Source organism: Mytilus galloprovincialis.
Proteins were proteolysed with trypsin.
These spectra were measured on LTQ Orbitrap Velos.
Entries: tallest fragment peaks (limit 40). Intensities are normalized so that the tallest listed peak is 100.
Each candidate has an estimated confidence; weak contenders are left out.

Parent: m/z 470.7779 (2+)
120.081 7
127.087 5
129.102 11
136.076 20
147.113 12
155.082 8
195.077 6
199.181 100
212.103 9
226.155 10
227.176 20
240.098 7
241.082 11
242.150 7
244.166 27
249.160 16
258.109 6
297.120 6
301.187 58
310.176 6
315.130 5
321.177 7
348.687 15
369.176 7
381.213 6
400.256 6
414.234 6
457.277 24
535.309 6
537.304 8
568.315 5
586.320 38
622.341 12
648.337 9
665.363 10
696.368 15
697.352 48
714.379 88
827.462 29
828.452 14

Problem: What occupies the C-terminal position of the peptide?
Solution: Lysine (K).

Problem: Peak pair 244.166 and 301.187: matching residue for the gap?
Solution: The peaks are 57.021 apart, matching glycine (G) with residue mass 57.021.

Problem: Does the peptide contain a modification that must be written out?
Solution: No, there is none to report.

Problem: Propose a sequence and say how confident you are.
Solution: LLQEGVGPK
How sure: 0.99
Alternative assignments: -

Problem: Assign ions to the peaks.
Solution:
127.087: int(GP-CO)
129.102: y1-H2O+
147.113: y1+
155.082: int(GP)
199.181: a2+
226.155: y2-H2O+
227.176: b2+
240.098: int(QE-H2O)
242.150: int(LQ)
244.166: y2+
258.109: int(QE)
297.120: int(QEG-H2O)
301.187: y3+
315.130: int(QEG)
348.687: y7-H2O++
400.256: y4+
414.234: y8++
457.277: y5+
568.315: y6-H2O+
586.320: y6+
696.368: y7-H2O+
697.352: y7-NH3+
714.379: y7+
827.462: y8+

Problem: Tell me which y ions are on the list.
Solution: y1, y2, y3, y4, y5, y6, y7 and y8.